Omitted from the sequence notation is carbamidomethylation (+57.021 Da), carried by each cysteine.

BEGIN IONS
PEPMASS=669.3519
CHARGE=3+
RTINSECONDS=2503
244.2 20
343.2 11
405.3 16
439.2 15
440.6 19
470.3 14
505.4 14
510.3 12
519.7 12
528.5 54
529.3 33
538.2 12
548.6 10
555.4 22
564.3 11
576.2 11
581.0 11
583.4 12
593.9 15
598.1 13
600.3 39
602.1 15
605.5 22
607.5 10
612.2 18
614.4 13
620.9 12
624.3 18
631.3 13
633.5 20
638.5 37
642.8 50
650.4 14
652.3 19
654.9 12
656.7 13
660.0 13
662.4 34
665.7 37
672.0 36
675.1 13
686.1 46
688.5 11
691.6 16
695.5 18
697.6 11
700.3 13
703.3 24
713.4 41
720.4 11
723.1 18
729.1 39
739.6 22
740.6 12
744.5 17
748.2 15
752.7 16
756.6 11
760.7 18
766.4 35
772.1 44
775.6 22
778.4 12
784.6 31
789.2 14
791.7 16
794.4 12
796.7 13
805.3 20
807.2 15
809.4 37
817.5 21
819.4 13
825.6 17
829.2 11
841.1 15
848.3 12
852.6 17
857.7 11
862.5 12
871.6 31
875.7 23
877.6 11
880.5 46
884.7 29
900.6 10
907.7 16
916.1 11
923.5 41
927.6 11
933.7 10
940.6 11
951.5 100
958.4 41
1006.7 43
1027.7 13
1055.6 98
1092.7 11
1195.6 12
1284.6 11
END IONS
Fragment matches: y(4) = 529.3, y(5) = 600.3, y(6) = 713.4, y(7) = 784.6, y(8) = 871.6, y(9) = 958.4, y(10) = 1055.6, y(10)^2 = 528.5, b(9) = 809.4, b(9)^2 = 405.3, b(10) = 880.5, b(11) = 951.5, b(17)^2 = 739.6, b(19)^2 = 852.6, b(10)-18 = 862.5, b(15)-18^2 = 638.5
Rank 1: PRAALADGGAAPSSALAPEQR 99%
PTMs: none
Chemical formula: C84H140N28O29
Calculated mass: 2005.0341 Da
Share of listed intensity explained: 31%
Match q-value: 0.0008
From protein: Complex I assembly factor TIMMDC1, mitochondrial (TIMMDC1, A0A6J0V4Q7)
Location: 2-22
Organism: Pogona vitticeps
Order taken from the database: P1-G9, P18-E19, Q20-R21

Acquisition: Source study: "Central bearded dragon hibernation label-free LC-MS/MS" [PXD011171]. This sample is of Pogona vitticeps origin. Proteins were cut into peptides with trypsin. Spectrometer: Orbitrap Fusion Lumos. Expect fragment mass errors of up to 0.5 m/z.